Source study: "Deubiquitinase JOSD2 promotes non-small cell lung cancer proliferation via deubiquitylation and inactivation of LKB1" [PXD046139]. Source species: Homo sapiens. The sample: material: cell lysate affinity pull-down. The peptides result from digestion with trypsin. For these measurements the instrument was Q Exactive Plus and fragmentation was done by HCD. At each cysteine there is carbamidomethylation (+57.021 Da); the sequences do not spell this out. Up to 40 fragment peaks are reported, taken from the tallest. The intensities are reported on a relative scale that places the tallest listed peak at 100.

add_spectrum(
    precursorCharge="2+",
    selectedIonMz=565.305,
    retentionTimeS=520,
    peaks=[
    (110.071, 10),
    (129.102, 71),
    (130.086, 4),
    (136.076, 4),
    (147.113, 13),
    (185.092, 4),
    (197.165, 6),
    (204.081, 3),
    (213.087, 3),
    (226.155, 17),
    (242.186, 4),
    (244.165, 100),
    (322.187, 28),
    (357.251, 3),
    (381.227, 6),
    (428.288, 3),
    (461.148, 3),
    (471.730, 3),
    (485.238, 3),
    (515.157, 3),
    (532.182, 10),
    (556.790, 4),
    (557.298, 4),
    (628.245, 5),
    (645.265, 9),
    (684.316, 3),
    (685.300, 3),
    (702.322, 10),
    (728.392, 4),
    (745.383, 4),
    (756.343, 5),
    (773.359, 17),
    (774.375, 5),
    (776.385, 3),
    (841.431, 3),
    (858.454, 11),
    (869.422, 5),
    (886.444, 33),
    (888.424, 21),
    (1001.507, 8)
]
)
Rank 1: KICANDAIPK (confidence 0.99)
Modified residues: only the fixed ones; Chemical formula: C48H84N14O15S; Theoretical neutral mass: 1128.5961 Da; Matched intensity: 74%; Protein match: Translation machinery-associated protein 16 (TMA16, Q96EY4); Residues: 160-169; Taxon: Homo sapiens; Neutral mass: 1128.595 Da; Order not shown by the fragments: A4-D6
Identified fragments: y2 244.165, y1-H2O 129.102, b8 886.444, y8 888.424, y2-H2O 226.155, b7 773.359, y1 147.113, a8 858.454, b6 702.322, y9 1001.507, b8-NH3 869.422, y7 728.392, b2 242.186, y1-NH3 130.086, precursor-NH3(2+) 556.790, internal CAND 461.148, y4 428.288, b6-H2O 684.316, b6-NH3 685.300, y3 357.251